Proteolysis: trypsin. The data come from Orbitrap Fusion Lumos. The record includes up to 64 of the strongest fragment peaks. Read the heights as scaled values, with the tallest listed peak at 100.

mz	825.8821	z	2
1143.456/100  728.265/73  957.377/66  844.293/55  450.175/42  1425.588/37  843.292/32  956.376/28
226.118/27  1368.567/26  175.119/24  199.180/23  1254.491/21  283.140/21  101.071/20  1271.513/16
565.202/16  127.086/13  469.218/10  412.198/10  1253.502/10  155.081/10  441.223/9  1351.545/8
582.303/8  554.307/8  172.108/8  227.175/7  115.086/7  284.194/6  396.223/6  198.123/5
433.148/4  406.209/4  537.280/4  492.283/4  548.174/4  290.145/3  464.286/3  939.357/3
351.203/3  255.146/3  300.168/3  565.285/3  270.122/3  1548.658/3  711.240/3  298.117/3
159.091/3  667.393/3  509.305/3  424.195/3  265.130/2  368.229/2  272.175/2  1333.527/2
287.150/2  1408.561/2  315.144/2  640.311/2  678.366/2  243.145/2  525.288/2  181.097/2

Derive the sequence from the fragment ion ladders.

Neutral precursor mass: 1649.750 Da, from m/z 825.8821 at charge 2+.

y series | from C-terminus | start H2O + H+ (19.018):
y1 175.119: +156.101 = R
y2 290.145: +115.026 = D
y3 450.175: +160.030 = C(+57.02)
y4 565.202: +115.027 = D
y5 728.265: +163.063 = Y
y6 843.292: +115.027 = D
y7 956.376: +113.084 = L/I
From the last y ion up to MH+: 694.38 = a gap, left open

b-ion series, N-terminus onward, starting at 1.007 (a proton):
b2 227.175: +226.168 = possibly L/I + L/I
b3 284.194: +57.019 = G
b5 509.305: +225.111 = a gap, perhaps P + Q

Across the two ladders, b 509.305 to the complement of y 956.376: 186.08 = W

That gives [226.168 Da]G[225.111 Da]WLDYDC(cam)DR; these steps do not settle the rest. Mass does not tell L from I, so L stands for either.

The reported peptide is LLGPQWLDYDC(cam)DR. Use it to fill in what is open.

The gap of 226.168 is LL, calculated 226.168.
The gap of 225.111 is PQ, calculated 225.111.
The whole peptide comes to 1649.751 Da, against 1649.750 measured.

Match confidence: 0.99
Labelled peaks:
immonium Q 101.071
immonium W 159.091
y1 175.119
a2 199.180
b2 227.175
int(GPQ) 283.140
b3 284.194
y2 290.145
int(LGPQ) 396.223
int(PQW) 412.198
y3-NH3 433.148
y3 450.175
int(GPQW) 469.218
b5-NH3 492.283
b5 509.305
y4-NH3 548.174
y4 565.202
int(PQWLD) 640.311
b6-NH3 678.366
y5-NH3 711.240
y5 728.265
y6 843.292
y7-NH3 939.357
y7 956.376